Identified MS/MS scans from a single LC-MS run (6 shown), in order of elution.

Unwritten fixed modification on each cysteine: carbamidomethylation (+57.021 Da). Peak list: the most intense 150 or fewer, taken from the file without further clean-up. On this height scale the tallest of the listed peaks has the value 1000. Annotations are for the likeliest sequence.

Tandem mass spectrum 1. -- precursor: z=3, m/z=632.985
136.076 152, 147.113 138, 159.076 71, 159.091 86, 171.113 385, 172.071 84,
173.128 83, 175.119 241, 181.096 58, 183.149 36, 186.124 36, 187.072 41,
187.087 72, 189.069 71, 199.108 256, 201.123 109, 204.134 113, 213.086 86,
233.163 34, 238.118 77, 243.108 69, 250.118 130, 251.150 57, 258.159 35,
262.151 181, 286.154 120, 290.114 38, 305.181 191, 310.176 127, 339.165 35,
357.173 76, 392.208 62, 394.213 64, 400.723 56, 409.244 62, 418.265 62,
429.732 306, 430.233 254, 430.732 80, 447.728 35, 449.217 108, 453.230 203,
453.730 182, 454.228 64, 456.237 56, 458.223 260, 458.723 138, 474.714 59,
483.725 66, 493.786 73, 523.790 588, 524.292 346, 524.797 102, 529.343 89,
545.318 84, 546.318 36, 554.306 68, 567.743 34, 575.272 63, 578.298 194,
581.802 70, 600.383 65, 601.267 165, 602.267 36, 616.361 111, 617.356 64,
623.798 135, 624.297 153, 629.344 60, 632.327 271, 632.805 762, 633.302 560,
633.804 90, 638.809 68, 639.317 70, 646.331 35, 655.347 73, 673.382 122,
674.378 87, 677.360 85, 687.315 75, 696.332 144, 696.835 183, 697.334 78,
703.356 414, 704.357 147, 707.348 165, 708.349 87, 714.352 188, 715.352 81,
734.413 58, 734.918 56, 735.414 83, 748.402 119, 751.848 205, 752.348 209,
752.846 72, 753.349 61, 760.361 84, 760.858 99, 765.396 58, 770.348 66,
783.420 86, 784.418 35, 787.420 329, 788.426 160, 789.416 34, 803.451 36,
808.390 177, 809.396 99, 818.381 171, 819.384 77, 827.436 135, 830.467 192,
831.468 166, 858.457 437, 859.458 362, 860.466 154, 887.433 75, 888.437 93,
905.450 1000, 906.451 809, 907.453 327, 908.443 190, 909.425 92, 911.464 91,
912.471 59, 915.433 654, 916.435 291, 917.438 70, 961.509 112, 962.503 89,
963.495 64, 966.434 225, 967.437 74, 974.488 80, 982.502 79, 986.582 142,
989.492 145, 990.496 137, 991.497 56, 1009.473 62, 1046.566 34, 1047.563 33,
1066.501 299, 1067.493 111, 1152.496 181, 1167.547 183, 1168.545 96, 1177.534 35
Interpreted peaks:
175.119  y(1)+ +R
646.331  y(5)+
703.356  y(6)+ +G
818.381  y(7)+ +D
915.433  y(8)+ +P
458.223  y(8)++
554.306  b(5)+
655.347  b(6)+ +T
783.420  b(7)+ +Q
392.208  b(7)++
911.464  b(8)+ +Q
456.237  b(8)++
982.502  b(9)+ +A
186.124  y(3)-H2O++
449.217  y(8)-H2O++
765.396  b(7)-H2O+
447.728  b(8)-NH3++
458.723  y(8)++ isotope
704.357  y(6)+ isotope
784.418  b(7)+ isotope
819.384  y(7)+ isotope
912.471  b(8)+ isotope
916.435  y(8)+ isotope
917.438  y(8)+ 2nd isotope
Interpretation: GVIHFTQQAPDGPCTLR
Certainty: 99%
Could also be: none in contention
Theoretical neutral mass: 1895.9312 Da
Observed mass: 1895.933 Da
Residues the ladder does not order: G1-F5, P13-L16

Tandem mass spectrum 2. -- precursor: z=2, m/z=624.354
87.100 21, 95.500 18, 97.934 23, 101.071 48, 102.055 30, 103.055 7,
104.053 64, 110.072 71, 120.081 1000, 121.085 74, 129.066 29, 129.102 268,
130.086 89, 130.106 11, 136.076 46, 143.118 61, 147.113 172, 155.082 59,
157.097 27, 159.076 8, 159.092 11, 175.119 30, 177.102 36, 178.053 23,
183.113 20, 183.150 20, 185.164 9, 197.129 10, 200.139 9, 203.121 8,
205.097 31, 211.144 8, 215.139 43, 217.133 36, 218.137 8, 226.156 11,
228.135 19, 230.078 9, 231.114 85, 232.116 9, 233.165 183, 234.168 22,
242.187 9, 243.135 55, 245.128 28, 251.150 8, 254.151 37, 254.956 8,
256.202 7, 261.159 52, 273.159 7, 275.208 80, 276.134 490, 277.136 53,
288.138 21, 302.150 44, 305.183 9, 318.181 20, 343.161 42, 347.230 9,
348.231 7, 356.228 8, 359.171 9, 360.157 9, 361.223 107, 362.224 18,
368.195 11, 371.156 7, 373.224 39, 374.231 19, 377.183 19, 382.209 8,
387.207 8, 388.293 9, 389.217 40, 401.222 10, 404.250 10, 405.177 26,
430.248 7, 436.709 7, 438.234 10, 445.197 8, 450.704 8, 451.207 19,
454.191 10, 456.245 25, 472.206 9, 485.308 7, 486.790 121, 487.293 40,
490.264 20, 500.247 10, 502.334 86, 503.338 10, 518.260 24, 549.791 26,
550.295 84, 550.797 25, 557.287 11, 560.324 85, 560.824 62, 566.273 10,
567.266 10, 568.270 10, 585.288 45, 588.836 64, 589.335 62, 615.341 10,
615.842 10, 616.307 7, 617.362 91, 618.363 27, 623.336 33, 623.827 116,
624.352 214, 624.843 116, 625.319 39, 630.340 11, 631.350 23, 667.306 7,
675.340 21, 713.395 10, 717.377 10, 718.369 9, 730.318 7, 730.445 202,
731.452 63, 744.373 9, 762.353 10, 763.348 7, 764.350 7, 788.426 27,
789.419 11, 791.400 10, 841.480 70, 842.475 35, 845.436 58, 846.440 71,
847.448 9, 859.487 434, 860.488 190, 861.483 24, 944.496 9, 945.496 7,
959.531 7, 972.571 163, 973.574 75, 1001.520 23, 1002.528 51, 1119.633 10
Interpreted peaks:
147.113  y(1)+ +K
275.208  y(2)+ +K
388.293  y(3)+ +L
502.334  y(4)+ +N
617.362  y(5)+ +D
730.445  y(6)+ +L
859.487  y(7)+ +E
430.248  y(7)++
972.571  y(8)+ +I
486.790  y(8)++
1119.633  y(9)+ +F
560.324  y(9)++
588.836  y(10)++ +G
129.066  b(2)+ +AG
276.134  b(3)+ +F
389.217  b(4)+ +I
518.260  b(5)+ +E
631.350  b(6)+ +L
129.102  y(1)-H2O+
130.086  y(1)-NH3+
485.308  y(4)-NH3+
841.480  y(7)-H2O+
500.247  b(5)-H2O+
101.071  a(2)+
361.223  a(4)+
490.264  a(5)+
615.341  precursor-H2O++
624.352  precursor++
177.102  internal-GF-CO
200.139  internal-NL-CO
205.097  internal-GF
215.139  internal-IE-CO
228.135  internal-NL
230.078  internal-DN
233.165  internal-FI-CO
242.187  internal-LK
243.135  internal-IE
261.159  internal-FI
318.181  internal-GFI
343.161  internal-LDN
356.228  internal-NLK
456.245  internal-LDNL
472.206  internal-ELDN
102.055  immonium E
120.081  immonium F
121.085  immonium F isotope
130.106  y(1)-H2O+ isotope
234.168  internal-FI-CO isotope
277.136  b(3)+ isotope
362.224  a(4)+ isotope
487.293  y(8)++ isotope
503.338  y(4)+ isotope
560.824  y(9)++ isotope
589.335  y(10)++ isotope
615.842  precursor-H2O++ isotope
618.363  y(5)+ isotope
731.452  y(6)+ isotope
860.488  y(7)+ isotope
861.483  y(7)+ 2nd isotope
973.574  y(8)+ isotope
Interpretation: AGFIELDNLKK
Certainty: 99%
Could also be: none in contention
Theoretical neutral mass: 1246.6921 Da
Observed mass: 1246.693 Da
Residues the ladder does not order: none

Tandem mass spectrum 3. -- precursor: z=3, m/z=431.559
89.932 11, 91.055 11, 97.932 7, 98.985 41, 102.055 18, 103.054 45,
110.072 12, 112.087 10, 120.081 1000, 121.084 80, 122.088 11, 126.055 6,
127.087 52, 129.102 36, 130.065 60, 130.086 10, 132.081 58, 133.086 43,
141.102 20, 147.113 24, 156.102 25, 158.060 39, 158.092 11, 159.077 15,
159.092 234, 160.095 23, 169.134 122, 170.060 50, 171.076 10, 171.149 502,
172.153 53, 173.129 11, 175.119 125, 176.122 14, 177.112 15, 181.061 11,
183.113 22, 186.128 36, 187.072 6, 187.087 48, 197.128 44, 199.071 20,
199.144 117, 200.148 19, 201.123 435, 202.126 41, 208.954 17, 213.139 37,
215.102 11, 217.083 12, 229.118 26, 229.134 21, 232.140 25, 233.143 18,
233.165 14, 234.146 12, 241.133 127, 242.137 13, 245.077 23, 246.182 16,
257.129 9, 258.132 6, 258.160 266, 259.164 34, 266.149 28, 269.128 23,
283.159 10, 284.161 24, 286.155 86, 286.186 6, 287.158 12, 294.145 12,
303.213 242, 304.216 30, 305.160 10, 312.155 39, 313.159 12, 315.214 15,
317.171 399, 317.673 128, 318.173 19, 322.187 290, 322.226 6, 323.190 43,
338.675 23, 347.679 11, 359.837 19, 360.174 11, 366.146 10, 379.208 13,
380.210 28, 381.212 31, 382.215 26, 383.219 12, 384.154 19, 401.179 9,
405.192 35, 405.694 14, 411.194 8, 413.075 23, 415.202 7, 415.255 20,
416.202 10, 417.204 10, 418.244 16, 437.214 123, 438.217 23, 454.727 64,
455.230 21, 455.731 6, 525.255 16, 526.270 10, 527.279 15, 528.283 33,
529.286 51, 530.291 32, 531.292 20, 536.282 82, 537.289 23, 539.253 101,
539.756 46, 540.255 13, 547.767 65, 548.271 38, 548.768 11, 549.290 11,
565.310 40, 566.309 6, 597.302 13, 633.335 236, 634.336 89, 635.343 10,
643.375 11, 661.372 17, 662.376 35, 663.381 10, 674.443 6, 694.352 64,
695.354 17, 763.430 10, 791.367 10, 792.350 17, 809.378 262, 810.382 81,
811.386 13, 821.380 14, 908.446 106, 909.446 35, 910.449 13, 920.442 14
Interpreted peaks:
175.119  y(1)+ +R
303.213  y(2)+ +K
418.244  y(3)+ +D
565.310  y(4)+ +F
283.159  y(4)++
694.352  y(5)+ +E
347.679  y(5)++
809.378  y(6)+ +D
405.192  y(6)++
908.446  y(7)+ +V
454.727  y(7)++
547.767  y(8)++ +W
597.302  y(9)++ +V
199.144  b(2)+ +VV
158.092  y(1)-NH3+
286.186  y(2)-NH3+
338.675  y(5)-H2O++
791.367  y(6)-H2O+
792.350  y(6)-NH3+
539.253  y(8)-NH3++
171.149  a(2)+
215.102  internal-VD
217.083  internal-DE-CO
245.077  internal-DE
258.160  internal-VW-CO
286.155  internal-VW
401.179  internal-WVD
102.055  immonium E
112.087  immonium R-NH3
120.081  immonium F
159.092  immonium W
121.084  immonium F isotope
122.088  immonium F 2nd isotope
160.095  immonium W isotope
172.153  a(2)+ isotope
176.122  y(1)+ isotope
200.148  b(2)+ isotope
259.164  internal-VW-CO isotope
287.158  internal-VW isotope
304.216  y(2)+ isotope
405.694  y(6)++ isotope
455.230  y(7)++ isotope
455.731  y(7)++ 2nd isotope
539.756  y(8)-NH3++ isotope
540.255  y(8)-NH3++ 2nd isotope
548.271  y(8)++ isotope
548.768  y(8)++ 2nd isotope
566.309  y(4)+ isotope
695.354  y(5)+ isotope
810.382  y(6)+ isotope
811.386  y(6)+ 2nd isotope
909.446  y(7)+ isotope
910.449  y(7)+ 2nd isotope
Interpretation: VVWVDEFDKR
Certainty: 99%
Could also be: none in contention
Theoretical neutral mass: 1291.6561 Da
Observed mass: 1291.655 Da
Residues the ladder does not order: none

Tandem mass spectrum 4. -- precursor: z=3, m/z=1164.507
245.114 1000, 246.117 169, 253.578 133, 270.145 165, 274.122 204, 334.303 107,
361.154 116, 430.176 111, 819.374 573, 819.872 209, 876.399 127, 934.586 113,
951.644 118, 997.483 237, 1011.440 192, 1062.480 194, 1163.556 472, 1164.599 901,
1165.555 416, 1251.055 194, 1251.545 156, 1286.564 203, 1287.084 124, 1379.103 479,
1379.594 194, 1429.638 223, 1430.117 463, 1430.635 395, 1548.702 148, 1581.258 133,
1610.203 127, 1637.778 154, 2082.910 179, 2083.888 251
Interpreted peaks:
819.374  y(14)++
876.399  y(15)++ +N
1062.480  y(18)++ +CLV
1251.055  y(21)++ +MMD
1286.564  y(22)++ +A
1379.103  y(24)++ +GQ
1429.638  y(25)++ +T
274.122  b(2)+ +LC
361.154  b(3)+ +S
819.872  y(14)++ isotope
1379.594  y(24)++ isotope
Interpretation: LCSCITGQAMMDCLVNPPRPGDESYDEFTK
Certainty: 90%
Could also be: none in contention
Theoretical neutral mass: 3490.4972 Da
Observed mass: 3490.499 Da
Residues the ladder does not order: L1-C2, C4-I5, G7-Q8, M10-D12, C13-V15, P17-K30

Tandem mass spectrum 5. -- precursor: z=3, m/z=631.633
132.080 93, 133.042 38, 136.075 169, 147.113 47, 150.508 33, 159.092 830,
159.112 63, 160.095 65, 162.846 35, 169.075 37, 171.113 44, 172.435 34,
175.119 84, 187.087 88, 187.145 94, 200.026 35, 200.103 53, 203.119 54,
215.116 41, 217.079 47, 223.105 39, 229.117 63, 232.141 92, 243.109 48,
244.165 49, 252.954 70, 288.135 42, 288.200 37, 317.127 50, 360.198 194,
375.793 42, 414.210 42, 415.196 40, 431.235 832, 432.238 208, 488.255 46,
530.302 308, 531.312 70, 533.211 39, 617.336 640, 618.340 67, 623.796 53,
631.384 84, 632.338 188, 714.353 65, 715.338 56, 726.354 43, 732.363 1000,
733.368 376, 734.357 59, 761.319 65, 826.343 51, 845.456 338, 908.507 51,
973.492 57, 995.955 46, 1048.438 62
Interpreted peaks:
175.119  y(1)+ +R
232.141  y(2)+ +G
360.198  y(3)+ +Q
431.235  y(4)+ +A
530.302  y(5)+ +V
617.336  y(6)+ +S
732.363  y(7)+ +D
845.456  y(8)+ +L
317.127  b(3)+ +VGC
761.319  b(7)+
1048.438  b(9)+ +TW
215.116  y(2)-NH3+
414.210  y(4)-NH3+
714.353  y(7)-H2O+
715.338  y(7)-NH3+
171.113  internal-VA
200.103  internal-AQ
229.117  internal-LD
288.135  internal-TW
415.196  internal-WLD
133.042  immonium C(cam)
159.092  immonium W
160.095  immonium W isotope
432.238  y(4)+ isotope
618.340  y(6)+ isotope
733.368  y(7)+ isotope
Interpretation: VGCDTLDTWLDSVAQGR
Certainty: 99%
Could also be: none in contention
Theoretical neutral mass: 1891.8734 Da
Observed mass: 1891.877 Da
Residues the ladder does not order: V1-C3, D4-D7, T8-W9

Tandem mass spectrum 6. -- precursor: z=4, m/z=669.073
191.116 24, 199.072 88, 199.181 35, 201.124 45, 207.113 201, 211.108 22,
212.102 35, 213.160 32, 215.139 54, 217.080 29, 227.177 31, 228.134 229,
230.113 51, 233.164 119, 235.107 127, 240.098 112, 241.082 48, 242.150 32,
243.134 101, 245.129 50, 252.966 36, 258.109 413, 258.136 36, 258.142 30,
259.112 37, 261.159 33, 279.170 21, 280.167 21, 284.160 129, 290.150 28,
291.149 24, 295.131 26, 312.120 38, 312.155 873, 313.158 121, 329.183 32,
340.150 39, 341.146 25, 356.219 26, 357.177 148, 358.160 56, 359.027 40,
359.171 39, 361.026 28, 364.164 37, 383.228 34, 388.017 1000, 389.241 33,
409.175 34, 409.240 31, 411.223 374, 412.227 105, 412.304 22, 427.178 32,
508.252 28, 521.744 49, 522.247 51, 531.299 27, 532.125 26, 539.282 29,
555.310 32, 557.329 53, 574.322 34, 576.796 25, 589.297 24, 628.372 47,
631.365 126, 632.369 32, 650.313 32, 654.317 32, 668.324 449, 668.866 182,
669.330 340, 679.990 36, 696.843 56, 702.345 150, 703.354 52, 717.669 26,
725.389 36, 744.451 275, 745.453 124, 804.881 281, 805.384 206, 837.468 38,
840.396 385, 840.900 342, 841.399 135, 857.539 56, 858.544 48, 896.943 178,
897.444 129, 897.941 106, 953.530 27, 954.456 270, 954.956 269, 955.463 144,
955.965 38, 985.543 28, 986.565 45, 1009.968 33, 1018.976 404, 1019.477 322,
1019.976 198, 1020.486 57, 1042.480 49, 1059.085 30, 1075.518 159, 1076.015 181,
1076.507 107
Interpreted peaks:
696.843  y(11)++
804.881  y(13)++ +SE
840.396  y(14)++ +A
896.943  y(15)++ +I
954.456  y(16)++ +D
1018.976  y(17)++ +E
1075.518  y(18)++ +L
290.150  b(3)+ +AAF
1009.968  y(17)-H2O++
359.171  b(4)-H2O+
340.150  internal-LED-H2O
358.160  internal-LED
805.384  y(13)++ isotope
840.900  y(14)++ isotope
841.399  y(14)++ 2nd isotope
897.444  y(15)++ isotope
897.941  y(15)++ 2nd isotope
954.956  y(16)++ isotope
955.463  y(16)++ 2nd isotope
955.965  y(16)++ 3rd isotope
1019.477  y(17)++ isotope
1019.976  y(17)++ 2nd isotope
1020.486  y(17)++ 3rd isotope
1076.015  y(18)++ isotope
Interpretation: AAFSFLEDIASEFNREYGHQVSR
Certainty: 90%
Could also be: none in contention
Theoretical neutral mass: 2672.2619 Da
Observed mass: 2672.263 Da
Residues the ladder does not order: A1-F3, S4-F5, S11-E12, F13-R23

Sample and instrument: The sample was obtained from Nematostella vectensis. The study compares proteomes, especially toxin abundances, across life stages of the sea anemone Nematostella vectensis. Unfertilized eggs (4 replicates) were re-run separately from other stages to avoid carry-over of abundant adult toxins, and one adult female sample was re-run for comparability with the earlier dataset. Protease used: trypsin. The measurements used Q Exactive as the mass spectrometer and HCD for fragmentation.